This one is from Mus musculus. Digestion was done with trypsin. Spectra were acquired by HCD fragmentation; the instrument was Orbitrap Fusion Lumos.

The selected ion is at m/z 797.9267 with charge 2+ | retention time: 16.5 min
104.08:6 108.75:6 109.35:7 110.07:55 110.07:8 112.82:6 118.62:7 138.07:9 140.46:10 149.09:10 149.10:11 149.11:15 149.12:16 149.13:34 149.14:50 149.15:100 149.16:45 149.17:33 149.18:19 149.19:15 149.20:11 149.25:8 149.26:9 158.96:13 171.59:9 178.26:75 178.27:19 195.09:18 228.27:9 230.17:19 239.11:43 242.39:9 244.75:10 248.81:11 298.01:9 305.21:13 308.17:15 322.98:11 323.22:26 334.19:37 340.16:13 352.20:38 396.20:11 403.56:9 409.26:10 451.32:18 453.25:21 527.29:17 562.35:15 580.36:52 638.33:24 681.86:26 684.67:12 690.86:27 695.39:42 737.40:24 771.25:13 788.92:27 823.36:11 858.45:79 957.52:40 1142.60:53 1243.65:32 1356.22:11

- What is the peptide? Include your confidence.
  1. ITHTGQVYDEK[+304.2071] (confidence 0.99)

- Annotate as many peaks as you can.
  - H immonium, 110.07
- int TH, 239.11
- whole tag, 305.21
- b3-H2O, 334.19
- int THT, 340.16
- b3, 352.20
- y1, 451.32
- b4, 453.25
- y2-H2O, 562.35
- y2, 580.36
- b6, 638.33
- y9-H2O++, 681.86
- y9++, 690.86
- y3, 695.39
- b7, 737.40
- parent-H2O++, 788.92
- y4, 858.45
- y5, 957.52
- y7, 1142.60
- y8, 1243.65